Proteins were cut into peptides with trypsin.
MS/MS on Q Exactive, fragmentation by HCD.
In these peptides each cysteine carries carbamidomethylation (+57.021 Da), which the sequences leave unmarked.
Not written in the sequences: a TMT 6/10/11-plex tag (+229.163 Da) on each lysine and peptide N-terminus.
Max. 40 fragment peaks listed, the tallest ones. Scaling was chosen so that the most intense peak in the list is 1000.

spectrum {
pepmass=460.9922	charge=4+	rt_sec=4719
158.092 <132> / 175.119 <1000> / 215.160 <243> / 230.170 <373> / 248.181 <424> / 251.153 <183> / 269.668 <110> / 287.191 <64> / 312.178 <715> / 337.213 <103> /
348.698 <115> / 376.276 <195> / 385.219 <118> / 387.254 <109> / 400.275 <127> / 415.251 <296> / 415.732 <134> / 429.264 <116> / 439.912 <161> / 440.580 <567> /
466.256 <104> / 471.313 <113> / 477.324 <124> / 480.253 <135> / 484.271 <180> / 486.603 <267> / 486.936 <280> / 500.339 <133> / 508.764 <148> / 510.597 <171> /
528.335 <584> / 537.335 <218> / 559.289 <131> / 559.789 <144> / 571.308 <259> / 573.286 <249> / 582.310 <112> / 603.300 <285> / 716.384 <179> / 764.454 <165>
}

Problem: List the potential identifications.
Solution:
#1 RDSLEEGELRDHR	0.99

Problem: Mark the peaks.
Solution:
175.119: y1
312.178: y2
348.698: y5++
251.153: b2++
415.732: b5++
480.253: b6++
508.764: b7++
573.286: b8++
510.597: b11+++
158.092: y1-NH3
484.271: b2-NH3
571.308: b3-NH3
385.219: internal-LRD
230.170: intact tag

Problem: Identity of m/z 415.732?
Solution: The peak at m/z 415.732 is assigned to b5++, which represents the first 5 residues (RDSLE), charge 2+.

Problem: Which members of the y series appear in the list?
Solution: y1, y2 and y5.

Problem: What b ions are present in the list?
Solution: b2, b5, b6, b7, b8 and b11.